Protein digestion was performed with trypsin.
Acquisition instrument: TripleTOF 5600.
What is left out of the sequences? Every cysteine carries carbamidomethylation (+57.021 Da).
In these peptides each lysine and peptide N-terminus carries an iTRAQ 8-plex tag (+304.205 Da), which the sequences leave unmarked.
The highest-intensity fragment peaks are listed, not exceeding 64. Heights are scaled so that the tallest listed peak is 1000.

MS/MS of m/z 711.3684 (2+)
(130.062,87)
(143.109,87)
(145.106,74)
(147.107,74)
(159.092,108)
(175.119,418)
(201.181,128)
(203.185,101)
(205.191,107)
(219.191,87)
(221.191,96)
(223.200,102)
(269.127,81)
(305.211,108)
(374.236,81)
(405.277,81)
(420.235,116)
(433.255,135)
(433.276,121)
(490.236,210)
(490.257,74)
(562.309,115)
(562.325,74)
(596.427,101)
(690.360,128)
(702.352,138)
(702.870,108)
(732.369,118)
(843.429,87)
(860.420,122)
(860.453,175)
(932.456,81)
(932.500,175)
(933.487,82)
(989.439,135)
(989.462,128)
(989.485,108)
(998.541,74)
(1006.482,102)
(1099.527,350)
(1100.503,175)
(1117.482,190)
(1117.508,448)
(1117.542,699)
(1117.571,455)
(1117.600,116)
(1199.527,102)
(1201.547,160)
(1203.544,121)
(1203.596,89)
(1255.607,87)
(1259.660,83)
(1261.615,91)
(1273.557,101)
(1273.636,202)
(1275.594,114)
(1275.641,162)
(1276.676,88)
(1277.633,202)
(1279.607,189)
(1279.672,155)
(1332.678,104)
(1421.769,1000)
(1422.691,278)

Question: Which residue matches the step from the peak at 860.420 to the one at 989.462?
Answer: For a gap of 129.042, the match is glutamate (E), with residue mass 129.043.

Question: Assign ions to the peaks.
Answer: 175.119 y_1 +R; 490.236 y_3 +WE; 732.369 y_5 +LE; 860.420 y_6 +Q; 989.462 y_7 +E; 433.276 b_1 +Q; 562.309 b_2 +E; 690.360 b_3 +Q; 932.500 b_5 +LE; 405.277 a_1; 702.352 precursor-H2O²⁺; 702.870 precursor-NH3²⁺; 159.092 W immonium; 305.211 cleaved tag

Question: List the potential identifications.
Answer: QEQLEWER
Match probability: 99%
Alternatives: none in contention

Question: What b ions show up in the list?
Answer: b1, b2, b3 and b5.

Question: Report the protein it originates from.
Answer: WH1 domain-containing protein (SCAF4, A0ABI7WMP5), residues 534 to 541.

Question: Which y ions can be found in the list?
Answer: y1, y3, y5, y6 and y7.

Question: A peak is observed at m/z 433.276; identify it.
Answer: Ion b_1 is the peak at m/z 433.276: the first residue (Q), charge 1+.